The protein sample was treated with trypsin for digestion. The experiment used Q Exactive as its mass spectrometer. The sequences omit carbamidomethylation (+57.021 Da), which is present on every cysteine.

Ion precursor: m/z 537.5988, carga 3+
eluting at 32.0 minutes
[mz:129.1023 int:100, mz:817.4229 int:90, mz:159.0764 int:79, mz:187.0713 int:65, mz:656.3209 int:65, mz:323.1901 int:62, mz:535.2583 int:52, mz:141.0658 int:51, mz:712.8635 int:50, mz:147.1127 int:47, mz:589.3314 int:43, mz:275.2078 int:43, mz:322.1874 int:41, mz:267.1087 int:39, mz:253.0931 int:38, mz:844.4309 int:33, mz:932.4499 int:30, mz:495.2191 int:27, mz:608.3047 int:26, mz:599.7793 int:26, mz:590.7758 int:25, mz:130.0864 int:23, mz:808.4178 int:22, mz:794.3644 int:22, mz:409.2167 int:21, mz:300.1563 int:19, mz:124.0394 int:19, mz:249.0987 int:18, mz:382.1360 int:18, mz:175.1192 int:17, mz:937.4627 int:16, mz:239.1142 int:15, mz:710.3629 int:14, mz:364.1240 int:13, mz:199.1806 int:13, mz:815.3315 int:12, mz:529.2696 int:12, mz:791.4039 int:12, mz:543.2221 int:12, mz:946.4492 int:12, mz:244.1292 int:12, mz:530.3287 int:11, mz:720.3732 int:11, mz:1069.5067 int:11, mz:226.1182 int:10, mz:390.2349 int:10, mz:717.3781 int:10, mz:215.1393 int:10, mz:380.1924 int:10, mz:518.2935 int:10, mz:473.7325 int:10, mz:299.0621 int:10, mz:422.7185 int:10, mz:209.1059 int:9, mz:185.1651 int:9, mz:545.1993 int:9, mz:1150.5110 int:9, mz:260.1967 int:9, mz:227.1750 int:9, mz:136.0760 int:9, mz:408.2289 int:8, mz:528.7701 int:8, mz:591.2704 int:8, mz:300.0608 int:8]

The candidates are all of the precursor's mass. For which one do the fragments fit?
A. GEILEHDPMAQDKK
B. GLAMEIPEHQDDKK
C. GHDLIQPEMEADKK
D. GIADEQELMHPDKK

Answer: A

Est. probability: 99%
Fragment matches: 147.1127 -> y1 | 275.2078 -> y2 | 390.2349 -> y3 | 518.2935 -> y4 | 589.3314 -> y5 | 720.3732 -> y6 | 817.4229 -> y7 | 409.2167 -> y7++ | 932.4499 -> y8 | 1069.5067 -> y9 | 535.2583 -> y9++ | 599.7793 -> y10++ | 656.3209 -> y11++ | 712.8635 -> y12++ | 187.0713 -> b2 | 300.1563 -> b3 | 794.3644 -> b7 | 129.1023 -> y1-H2O | 130.0864 -> y1-NH3 | 590.7758 -> y10-H2O++ | 591.2704 -> y10-NH3++ | 159.0764 -> a2 | 199.1806 -> int(IL-CO) | 227.1750 -> int(IL) | 239.1142 -> int(EH-CO) | 244.1292 -> int(DK) | 249.0987 -> int(EH-H2O) | 253.0931 -> int(HD) | 267.1087 -> int(EH) | 364.1240 -> int(EHD-H2O) | 380.1924 -> int(LEH) | 382.1360 -> int(EHD) | 495.2191 -> int(LEHD) | 543.2221 -> int(PMAQD)